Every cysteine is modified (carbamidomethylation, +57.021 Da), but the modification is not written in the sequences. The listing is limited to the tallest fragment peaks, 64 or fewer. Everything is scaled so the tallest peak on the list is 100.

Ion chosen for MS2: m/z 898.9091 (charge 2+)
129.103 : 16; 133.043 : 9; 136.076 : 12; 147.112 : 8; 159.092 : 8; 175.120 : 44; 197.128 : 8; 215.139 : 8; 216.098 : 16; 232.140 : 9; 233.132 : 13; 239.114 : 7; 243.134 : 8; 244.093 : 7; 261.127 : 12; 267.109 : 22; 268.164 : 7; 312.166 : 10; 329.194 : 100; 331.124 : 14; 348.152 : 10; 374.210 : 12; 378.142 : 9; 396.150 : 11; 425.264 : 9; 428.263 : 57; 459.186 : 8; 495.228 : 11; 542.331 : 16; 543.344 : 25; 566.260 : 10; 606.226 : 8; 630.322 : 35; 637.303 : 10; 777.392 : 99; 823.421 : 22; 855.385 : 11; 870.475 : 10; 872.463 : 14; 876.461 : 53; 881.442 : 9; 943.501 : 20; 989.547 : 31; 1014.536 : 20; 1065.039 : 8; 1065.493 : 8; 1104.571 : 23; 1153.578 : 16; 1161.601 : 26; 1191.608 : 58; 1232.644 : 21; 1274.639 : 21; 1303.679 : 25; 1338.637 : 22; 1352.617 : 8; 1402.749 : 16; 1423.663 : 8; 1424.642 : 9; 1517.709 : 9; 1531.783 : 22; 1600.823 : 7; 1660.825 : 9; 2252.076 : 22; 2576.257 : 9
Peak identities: 175.120 -> y1+ | 232.140 -> y2+ | 329.194 -> y3+ | 428.263 -> y4+ | 630.322 -> y6+ | 777.392 -> y7+ | 876.461 -> y8+ | 989.547 -> y9+ | 1104.571 -> y10+ | 1191.608 -> y11+ | 1338.637 -> y12+ | 216.098 -> b2+ | 331.124 -> b3+ | 459.186 -> b4+ | 606.226 -> b5+ | 312.166 -> y3-NH3+ | 1274.639 -> y12-CH4SO+ | 197.128 -> VP internal | 244.093 -> DQ internal
Putative peptide: TNDQM[Oxidation]SDLVFSDVPGR
Conf.: 99%
Mods: oxidation on M5 | Molecular formula: C74H117N21O29S | Backbone bonds with an ion: 13 of 15 | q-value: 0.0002 | Species: Streptomyces rimosus | Measured neutral mass: 1795.804 Da | Order taken from the database: T1-N2, S11-D12

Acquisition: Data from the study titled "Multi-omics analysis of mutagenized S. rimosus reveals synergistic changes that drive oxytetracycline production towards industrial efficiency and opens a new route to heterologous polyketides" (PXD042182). Taxon: Streptomyces rimosus subsp. rimosus. Sample conditions: material: cells. Protein cleavage by trypsin. The peptides were measured on Q Exactive HF. Fragments with a clear isotope pattern were recalculated as singly charged ions.